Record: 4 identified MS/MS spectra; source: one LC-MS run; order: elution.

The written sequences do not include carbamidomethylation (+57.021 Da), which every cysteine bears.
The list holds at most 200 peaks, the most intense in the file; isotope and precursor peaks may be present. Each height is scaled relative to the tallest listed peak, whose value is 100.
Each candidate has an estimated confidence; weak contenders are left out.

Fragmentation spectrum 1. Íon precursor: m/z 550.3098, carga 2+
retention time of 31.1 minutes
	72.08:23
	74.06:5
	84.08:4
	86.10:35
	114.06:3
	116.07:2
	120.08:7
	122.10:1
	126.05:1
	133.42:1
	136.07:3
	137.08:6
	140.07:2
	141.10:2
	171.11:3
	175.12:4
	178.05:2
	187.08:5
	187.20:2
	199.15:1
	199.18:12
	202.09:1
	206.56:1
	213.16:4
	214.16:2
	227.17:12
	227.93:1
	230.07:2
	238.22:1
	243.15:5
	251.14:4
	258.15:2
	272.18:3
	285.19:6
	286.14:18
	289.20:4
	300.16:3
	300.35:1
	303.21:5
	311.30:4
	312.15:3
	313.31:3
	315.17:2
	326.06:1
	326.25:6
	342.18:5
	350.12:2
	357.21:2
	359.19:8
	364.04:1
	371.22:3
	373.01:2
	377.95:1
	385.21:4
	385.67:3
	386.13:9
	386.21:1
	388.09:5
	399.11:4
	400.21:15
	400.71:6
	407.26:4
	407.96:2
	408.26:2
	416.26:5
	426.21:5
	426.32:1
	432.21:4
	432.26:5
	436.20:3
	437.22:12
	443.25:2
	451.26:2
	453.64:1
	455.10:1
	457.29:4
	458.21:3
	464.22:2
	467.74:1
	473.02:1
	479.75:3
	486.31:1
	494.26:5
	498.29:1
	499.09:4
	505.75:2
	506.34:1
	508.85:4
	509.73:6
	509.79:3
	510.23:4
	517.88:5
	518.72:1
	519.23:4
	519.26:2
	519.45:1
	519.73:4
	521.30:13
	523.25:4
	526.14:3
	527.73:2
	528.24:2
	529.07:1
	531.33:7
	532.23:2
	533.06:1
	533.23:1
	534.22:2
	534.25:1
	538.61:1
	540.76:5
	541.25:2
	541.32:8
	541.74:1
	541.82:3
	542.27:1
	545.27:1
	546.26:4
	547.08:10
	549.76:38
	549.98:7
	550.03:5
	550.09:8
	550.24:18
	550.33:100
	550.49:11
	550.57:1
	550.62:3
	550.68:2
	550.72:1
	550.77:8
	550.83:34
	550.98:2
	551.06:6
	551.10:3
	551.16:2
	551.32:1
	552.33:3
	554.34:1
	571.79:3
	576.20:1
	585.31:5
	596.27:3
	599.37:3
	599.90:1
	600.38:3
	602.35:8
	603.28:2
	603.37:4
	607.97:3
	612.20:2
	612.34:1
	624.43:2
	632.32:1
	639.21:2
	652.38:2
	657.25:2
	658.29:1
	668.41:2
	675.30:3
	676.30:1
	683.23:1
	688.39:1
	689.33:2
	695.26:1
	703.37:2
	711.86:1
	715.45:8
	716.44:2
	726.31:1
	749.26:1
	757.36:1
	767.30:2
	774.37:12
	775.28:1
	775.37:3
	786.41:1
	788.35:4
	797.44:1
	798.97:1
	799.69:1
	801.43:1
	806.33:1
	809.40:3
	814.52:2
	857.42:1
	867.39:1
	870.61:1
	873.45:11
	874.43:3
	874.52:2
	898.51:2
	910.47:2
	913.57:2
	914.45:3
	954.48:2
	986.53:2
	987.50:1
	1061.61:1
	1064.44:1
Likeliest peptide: ILVVENGEAR
Chance of being right: 0.99
Modifications: none | Chemical formula: C47H82N14O16 | Explained intensity: 17% | Bonds covered: 7 of 9
Peak labels: 175.12 -> y1, 432.21 -> y4, 546.26 -> y5, 675.30 -> y6, 774.37 -> y7, 873.45 -> y8, 437.22 -> y8^2+, 986.53 -> y9, 227.17 -> b2, 326.25 -> b3, 554.34 -> b5, 668.41 -> b6, 658.29 -> y6-17, 199.18 -> a2, 72.08 -> V immonium, 86.10 -> L/I immonium, 676.30 -> y6 13C, 775.37 -> y7 13C

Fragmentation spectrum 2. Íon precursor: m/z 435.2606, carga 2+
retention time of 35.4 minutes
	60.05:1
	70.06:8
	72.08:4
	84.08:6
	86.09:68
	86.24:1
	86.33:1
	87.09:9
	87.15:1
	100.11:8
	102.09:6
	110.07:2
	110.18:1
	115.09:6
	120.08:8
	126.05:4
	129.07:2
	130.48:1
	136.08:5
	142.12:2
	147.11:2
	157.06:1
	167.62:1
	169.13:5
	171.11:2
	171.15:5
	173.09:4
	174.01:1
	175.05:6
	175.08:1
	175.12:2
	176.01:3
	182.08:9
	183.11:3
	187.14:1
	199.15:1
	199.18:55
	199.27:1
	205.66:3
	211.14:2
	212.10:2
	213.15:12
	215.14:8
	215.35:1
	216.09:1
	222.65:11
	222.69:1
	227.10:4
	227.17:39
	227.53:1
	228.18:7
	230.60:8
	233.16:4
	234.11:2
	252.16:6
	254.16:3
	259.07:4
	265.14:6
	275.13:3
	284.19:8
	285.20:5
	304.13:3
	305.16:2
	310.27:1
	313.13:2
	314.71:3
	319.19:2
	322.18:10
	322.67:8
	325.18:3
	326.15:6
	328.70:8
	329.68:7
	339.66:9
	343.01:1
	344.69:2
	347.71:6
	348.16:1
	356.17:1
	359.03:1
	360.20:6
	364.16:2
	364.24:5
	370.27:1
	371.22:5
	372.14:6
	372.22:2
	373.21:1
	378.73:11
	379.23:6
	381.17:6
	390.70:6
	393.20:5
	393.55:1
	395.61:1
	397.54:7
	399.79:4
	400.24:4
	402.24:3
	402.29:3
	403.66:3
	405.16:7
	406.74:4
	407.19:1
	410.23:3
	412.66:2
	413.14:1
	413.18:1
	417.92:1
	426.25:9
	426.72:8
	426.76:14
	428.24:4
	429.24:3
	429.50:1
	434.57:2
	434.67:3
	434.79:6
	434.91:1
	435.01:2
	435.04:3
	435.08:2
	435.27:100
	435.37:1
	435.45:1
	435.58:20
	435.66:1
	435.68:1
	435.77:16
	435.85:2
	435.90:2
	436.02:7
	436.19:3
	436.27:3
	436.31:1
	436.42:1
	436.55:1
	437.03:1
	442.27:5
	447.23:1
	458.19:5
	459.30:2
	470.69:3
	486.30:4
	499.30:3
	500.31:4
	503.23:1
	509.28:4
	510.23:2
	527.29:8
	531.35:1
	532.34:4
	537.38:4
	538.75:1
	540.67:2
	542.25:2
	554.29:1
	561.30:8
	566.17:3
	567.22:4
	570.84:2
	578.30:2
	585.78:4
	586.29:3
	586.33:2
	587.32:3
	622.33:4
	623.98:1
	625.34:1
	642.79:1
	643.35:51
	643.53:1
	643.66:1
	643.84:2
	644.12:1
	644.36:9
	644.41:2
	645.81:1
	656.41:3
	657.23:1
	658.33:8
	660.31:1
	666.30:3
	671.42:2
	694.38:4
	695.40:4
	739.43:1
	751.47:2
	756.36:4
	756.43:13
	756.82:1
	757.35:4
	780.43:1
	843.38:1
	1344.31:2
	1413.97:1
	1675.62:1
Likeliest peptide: ILGSGPLGR
Chance of being right: 0.90
Modifications: none | Chemical formula: C38H68N12O11 | Explained intensity: 30% | Bonds covered: 6 of 8
Peak labels: 175.12 -> y1, 442.27 -> y4, 499.30 -> y5, 586.33 -> y6, 643.35 -> y7, 322.18 -> y7^2+, 756.43 -> y8, 378.73 -> y8^2+, 227.17 -> b2, 371.22 -> b4, 428.24 -> b5, 695.40 -> b8, 625.34 -> y7-18, 410.23 -> b5-18, 199.18 -> a2, 426.25 -> precursor-18^2+, 171.11 -> internal LG, 211.14 -> internal PL, 70.06 -> P immonium, 86.09 -> L/I immonium, 379.23 -> y8^2+ 13C

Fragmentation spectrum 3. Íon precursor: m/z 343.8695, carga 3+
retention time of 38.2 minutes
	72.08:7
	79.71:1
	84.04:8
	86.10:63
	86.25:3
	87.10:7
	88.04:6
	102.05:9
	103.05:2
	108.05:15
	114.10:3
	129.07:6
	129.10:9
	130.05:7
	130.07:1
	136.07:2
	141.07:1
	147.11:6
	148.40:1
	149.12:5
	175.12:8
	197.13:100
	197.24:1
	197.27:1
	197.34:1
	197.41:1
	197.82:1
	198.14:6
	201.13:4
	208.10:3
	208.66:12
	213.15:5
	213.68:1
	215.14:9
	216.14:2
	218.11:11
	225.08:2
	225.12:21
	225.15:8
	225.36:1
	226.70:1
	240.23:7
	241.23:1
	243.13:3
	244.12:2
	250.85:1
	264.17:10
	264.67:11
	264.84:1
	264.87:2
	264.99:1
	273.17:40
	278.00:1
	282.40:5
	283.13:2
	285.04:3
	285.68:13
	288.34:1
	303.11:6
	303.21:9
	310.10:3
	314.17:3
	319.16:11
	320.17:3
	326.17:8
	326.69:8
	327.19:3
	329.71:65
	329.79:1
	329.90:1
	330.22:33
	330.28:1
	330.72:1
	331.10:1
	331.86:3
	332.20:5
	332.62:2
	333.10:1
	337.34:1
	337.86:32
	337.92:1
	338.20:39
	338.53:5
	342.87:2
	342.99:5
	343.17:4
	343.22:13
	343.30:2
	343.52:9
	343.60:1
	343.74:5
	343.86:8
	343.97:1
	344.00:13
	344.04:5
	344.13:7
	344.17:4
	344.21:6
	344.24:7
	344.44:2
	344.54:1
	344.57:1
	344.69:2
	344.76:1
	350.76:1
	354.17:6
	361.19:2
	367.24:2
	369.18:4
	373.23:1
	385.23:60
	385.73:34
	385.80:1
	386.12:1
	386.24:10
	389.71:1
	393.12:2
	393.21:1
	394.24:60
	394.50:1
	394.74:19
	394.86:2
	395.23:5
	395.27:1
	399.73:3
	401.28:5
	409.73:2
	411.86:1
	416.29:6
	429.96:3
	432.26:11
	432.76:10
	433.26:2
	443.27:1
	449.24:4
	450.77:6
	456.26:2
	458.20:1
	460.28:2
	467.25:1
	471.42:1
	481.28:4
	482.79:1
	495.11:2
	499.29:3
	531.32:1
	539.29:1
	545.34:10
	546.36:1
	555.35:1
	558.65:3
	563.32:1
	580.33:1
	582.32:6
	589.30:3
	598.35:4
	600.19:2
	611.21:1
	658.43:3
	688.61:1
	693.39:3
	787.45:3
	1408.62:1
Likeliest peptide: ELELEIKR
Chance of being right: 0.99
Modifications: none | Chemical formula: C45H80N12O15 | Explained intensity: 50% | Bonds covered: 7 of 7
Peak labels: 175.12 -> y1, 303.21 -> y2, 416.29 -> y3, 545.34 -> y4, 273.17 -> y4^2+, 658.43 -> y5, 329.71 -> y5^2+, 394.24 -> y6^2+, 450.77 -> y7^2+, 243.13 -> b2, 264.17 -> y4-18^2+, 385.23 -> y6-18^2+, 225.12 -> b2-18, 354.17 -> b3-18, 467.25 -> b4-18, 102.05 -> a1, 215.14 -> a2, 337.86 -> precursor-18^3+, 84.04 -> E-18 immonium, 86.10 -> L/I immonium, 87.10 -> L/I immonium 13C, 216.14 -> a2 13C, 330.22 -> y5^2+ 13C, 330.72 -> y5^2+ 13C2, 338.20 -> precursor-18^3+ 13C, 338.53 -> precursor-18^3+ 13C2, 385.73 -> y6-18^2+ 13C, 394.74 -> y6^2+ 13C

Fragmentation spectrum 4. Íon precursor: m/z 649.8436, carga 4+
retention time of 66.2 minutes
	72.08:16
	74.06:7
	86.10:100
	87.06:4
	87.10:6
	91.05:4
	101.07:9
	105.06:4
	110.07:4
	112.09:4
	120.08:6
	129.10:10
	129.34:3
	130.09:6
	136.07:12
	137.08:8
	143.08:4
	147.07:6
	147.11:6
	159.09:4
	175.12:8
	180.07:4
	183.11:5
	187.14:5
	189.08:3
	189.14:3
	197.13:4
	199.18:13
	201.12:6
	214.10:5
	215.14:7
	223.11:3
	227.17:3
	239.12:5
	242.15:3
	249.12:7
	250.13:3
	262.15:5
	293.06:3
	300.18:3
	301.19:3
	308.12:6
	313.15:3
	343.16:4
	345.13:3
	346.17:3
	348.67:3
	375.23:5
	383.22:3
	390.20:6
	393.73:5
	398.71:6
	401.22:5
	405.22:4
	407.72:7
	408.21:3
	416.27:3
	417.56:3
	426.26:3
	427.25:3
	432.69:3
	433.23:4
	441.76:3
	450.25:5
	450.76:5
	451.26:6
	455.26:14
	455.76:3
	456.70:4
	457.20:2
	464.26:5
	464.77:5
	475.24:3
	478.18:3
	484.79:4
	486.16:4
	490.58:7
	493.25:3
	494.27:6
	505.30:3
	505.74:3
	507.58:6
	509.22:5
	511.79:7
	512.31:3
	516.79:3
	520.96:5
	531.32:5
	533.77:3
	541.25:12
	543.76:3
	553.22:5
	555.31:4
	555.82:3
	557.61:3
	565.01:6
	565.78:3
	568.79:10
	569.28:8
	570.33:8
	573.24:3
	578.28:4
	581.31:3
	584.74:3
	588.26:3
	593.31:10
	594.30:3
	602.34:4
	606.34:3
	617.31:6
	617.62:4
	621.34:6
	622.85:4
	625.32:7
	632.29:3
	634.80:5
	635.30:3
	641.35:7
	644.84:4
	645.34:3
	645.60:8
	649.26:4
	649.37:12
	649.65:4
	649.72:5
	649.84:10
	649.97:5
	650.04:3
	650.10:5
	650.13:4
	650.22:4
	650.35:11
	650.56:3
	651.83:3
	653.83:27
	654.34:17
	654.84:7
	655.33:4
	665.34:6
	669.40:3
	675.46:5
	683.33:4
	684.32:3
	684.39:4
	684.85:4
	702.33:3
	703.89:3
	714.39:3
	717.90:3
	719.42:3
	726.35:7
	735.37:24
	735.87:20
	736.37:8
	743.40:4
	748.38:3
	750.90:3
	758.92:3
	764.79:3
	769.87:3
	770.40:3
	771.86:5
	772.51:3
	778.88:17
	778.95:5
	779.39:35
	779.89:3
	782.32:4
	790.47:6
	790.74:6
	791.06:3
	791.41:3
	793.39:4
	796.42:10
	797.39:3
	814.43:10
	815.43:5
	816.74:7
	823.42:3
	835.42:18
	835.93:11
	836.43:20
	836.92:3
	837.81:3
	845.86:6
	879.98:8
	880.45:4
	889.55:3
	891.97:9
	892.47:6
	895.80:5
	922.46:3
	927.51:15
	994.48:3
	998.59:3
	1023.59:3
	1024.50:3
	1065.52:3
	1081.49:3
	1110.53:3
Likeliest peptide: ILKDDQTLLSYGLAADHTVHMVR
Chance of being right: 0.99
Modifications: none | Chemical formula: C114H186N32O35S | Explained intensity: 50% | Bonds covered: 13 of 22
Peak labels: 175.12 -> y1, 405.22 -> y3, 641.35 -> y5, 994.48 -> y8, 1065.52 -> y9, 568.79 -> y10^2+, 625.32 -> y11^2+, 653.83 -> y12^2+, 735.37 -> y13^2+, 490.58 -> y13^3+, 778.88 -> y14^2+, 835.42 -> y15^2+, 891.97 -> y16^2+, 790.74 -> y21^3+, 227.17 -> b2, 814.43 -> b7, 407.72 -> b7^2+, 927.51 -> b8, 464.26 -> b8^2+, 644.84 -> y12-18^2+, 726.35 -> y13-18^2+, 769.87 -> y14-18^2+, 348.67 -> b6-17^2+, 796.42 -> b7-18, 797.39 -> b7-17, 398.71 -> b7-18^2+, 455.26 -> b8-18^2+, 511.79 -> b9-18^2+, 555.31 -> b10-18^2+, 665.34 -> b12-18^2+, 199.18 -> a2, 645.60 -> precursor-17^4+, 649.84 -> precursor^4+, 143.08 -> internal AA, 187.14 -> internal TL-28, 201.12 -> internal LS, 215.14 -> internal TL, 242.15 -> internal GLA, 308.12 -> internal SYG, 475.24 -> internal HTVH, 72.08 -> V immonium, 74.06 -> T immonium, 86.10 -> L/I immonium, 101.07 -> Q immonium, 110.07 -> H immonium, 112.09 -> R-17 immonium, 136.07 -> Y immonium, 87.10 -> L/I immonium 13C, 455.76 -> b8-18^2+ 13C, 645.34 -> y12-18^2+ 13C, 650.10 -> precursor^4+ 13C, 650.35 -> precursor^4+ 13C2, 654.34 -> y12^2+ 13C, 654.84 -> y12^2+ 13C2, 735.87 -> y13^2+ 13C, 736.37 -> y13^2+ 13C2, 791.06 -> y21^3+ 13C, 815.43 -> b7 13C, 835.93 -> y15^2+ 13C, 836.43 -> y15^2+ 13C2, 892.47 -> y16^2+ 13C

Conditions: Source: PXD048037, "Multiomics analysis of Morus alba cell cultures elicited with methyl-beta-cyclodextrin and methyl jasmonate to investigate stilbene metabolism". Sample organism: Morus alba. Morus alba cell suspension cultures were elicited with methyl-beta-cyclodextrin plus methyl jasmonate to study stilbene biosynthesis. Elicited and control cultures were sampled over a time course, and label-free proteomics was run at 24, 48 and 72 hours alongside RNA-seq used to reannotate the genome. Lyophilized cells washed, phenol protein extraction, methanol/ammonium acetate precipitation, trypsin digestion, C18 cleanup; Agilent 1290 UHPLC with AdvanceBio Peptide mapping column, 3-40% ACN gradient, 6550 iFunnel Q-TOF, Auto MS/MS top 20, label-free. The sample: material: suspension culture cells; extract: total protein, phenol extraction, tryptic digest. The digest was prepared with trypsin. Note that the data were acquired on 6550 iFunnel Q-TOF LC/MS with CID fragmentation.